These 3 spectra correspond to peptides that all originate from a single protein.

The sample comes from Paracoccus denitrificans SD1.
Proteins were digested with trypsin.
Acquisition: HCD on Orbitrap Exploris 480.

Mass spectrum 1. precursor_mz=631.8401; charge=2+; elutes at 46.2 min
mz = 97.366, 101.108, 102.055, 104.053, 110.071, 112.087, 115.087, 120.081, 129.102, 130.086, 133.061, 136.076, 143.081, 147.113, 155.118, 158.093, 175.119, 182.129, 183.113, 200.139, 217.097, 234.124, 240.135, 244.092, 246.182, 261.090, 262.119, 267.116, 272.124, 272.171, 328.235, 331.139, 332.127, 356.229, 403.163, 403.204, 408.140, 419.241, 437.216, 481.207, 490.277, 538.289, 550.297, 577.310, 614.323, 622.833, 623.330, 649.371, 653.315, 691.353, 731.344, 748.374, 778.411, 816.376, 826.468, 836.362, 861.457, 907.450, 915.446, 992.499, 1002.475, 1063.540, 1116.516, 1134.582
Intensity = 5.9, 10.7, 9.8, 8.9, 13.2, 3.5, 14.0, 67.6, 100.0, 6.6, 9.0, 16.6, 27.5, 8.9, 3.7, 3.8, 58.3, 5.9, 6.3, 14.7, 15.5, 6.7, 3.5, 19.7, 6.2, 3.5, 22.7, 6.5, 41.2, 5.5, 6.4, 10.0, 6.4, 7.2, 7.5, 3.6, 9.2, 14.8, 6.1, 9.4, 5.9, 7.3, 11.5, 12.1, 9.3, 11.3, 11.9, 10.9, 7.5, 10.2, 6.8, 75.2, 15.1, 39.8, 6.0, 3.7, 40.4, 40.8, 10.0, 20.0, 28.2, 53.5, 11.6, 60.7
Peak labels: 175.119: y_1 +R, 437.216: y_3 +FD, 550.297: y_4 +I, 649.371: y_5 +V, 778.411: y_6 +E, 907.450: y_7 +E, 1063.540: y_9 +GV, 1134.582: y_10 +A, 200.139: b_2 +KA, 356.229: b_4 +GV, 614.323: b_6 +EE, 826.468: b_8 +VI, 158.093: y_1-NH3, 182.129: b_2-H2O, 183.113: b_2-NH3, 240.135: b_3-NH3, 101.108: a_1, 328.235: a_4, 622.833: p-H2O++, 623.330: p-NH3++, 102.055: immonium E, 112.087: immonium R-NH3, 120.081: immonium F
Call: KAGVEEVIFDR
Confidence in the match: 99%
Likely interfering peptide: FNSVYDEYVK (2+), giving 147.113: y_1, 246.182: y_2, 262.119: b_2, 538.289: y_4, 653.315: y_5, 816.376: y_6, 915.446: y_7, 1002.475: y_8, 1116.516: y_9

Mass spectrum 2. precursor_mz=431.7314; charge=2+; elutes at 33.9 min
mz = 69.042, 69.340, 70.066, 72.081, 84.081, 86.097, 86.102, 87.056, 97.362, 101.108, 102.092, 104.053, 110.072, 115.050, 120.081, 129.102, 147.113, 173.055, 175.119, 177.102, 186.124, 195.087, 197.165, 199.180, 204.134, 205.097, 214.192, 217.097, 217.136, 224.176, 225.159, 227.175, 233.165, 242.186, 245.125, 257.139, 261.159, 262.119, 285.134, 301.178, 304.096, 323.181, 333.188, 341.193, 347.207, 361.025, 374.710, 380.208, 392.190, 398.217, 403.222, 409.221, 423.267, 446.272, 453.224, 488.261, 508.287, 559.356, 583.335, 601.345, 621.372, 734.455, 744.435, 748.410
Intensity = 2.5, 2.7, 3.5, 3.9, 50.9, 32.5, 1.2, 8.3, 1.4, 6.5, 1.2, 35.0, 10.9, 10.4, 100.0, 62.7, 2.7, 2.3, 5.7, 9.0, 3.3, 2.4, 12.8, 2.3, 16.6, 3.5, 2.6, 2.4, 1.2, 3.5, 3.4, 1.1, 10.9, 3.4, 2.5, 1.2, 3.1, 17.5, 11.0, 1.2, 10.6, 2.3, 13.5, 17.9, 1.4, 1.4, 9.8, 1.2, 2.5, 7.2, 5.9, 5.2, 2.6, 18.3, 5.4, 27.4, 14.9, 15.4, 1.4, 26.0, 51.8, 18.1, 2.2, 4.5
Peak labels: 147.113: y_1 +K, 204.134: y_2 +G, 341.193: y_3 +H, 488.261: y_4 +F, 601.345: y_5 +L, 301.178: y_5++, 748.410: y_6 +F, 374.710: y_6++, 403.222: y_7++ +G, 115.050: b_2 +GG, 262.119: b_3 +F, 129.102: y_1-H2O, 186.124: y_2-H2O, 323.181: y_3-H2O, 87.056: a_2, 177.102: internal GF-CO, 195.087: internal HG, 205.097: internal GF, 233.165: internal FL-CO, 257.139: internal FH-CO, 261.159: internal FL, 285.134: internal FH, 398.217: internal LFH, 84.081: immonium K-NH3, 86.097: immonium L/I, 101.108: immonium K, 110.072: immonium H, 120.081: immonium F
Call: GGFLFHGK
Confidence in the match: 99%
Likely interfering peptide: KIIVFSR (2+), giving 175.119: y_1, 242.186: b_2, 409.221: y_3, 508.287: y_4, 621.372: y_5, 734.455: y_6

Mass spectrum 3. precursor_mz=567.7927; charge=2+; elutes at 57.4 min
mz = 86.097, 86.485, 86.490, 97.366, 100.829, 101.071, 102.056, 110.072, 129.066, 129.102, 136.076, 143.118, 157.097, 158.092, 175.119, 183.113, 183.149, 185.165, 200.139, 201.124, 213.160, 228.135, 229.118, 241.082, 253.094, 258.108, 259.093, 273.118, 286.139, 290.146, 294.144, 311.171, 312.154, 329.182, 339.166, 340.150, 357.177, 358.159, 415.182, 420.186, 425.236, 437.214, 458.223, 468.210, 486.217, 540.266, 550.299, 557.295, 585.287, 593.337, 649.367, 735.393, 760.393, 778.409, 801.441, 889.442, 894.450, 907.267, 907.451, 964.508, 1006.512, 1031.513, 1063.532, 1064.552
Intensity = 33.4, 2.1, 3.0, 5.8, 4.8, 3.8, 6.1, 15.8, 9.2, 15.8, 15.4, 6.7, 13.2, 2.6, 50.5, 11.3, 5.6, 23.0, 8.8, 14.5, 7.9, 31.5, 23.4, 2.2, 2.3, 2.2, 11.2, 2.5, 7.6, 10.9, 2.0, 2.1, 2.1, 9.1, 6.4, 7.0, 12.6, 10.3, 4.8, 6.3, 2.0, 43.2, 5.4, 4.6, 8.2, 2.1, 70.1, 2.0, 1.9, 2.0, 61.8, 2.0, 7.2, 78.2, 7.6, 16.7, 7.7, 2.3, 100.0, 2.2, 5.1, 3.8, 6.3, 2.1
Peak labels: 175.119: y_1 +R, 290.146: y_2 +D, 437.214: y_3 +F, 550.299: y_4 +I, 649.367: y_5 +V, 778.409: y_6 +E, 907.451: y_7 +E, 1006.512: y_8 +V, 1063.532: y_9 +G, 129.066: b_2 +AG, 228.135: b_3 +V, 357.177: b_4 +E, 486.217: b_5 +E, 585.287: b_6 +V, 158.092: y_1-NH3, 273.118: y_2-NH3, 420.186: y_3-NH3, 760.393: y_6-H2O, 889.442: y_7-H2O, 339.166: b_4-H2O, 468.210: b_5-H2O, 101.071: a_2, 200.139: a_3, 329.182: a_4, 458.223: a_5, 557.295: a_6, 129.102: internal GV-CO, 157.097: internal GV, 185.165: internal VI-CO, 201.124: internal VE-CO, 213.160: internal VI, 229.118: internal VE, 241.082: internal EE-H2O, 259.093: internal EE, 286.139: internal GVE, 340.150: internal VEE-H2O, 358.159: internal VEE, 415.182: internal GVEE, 86.097: immonium L/I, 102.056: immonium E
Call: AGVEEVIFDR
Confidence in the match: 99%

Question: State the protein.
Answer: Large ribosomal subunit protein uL18 (rplR, A1B043).

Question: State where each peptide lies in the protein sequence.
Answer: KAGVEEVIFDR (86-96), AGVEEVIFDR (87-96), GGFLFHGK (97-104).

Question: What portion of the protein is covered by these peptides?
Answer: They cover 16% of the protein, 19 of its 119 residues.